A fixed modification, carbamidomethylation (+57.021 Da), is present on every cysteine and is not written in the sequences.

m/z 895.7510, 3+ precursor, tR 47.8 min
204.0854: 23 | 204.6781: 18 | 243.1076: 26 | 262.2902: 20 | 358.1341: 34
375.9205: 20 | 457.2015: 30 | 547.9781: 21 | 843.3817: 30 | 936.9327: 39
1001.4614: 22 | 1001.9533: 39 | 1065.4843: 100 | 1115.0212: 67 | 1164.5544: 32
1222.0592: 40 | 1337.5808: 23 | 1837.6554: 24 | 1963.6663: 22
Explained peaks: -
Proposed sequence: unassigned
Observed mass: 2684.231 Da

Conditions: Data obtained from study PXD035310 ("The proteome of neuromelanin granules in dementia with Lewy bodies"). The sample was obtained from Homo sapiens. Proteins were digested with trypsin. Instrument: Orbitrap Fusion Lumos (fragmentation by HCD).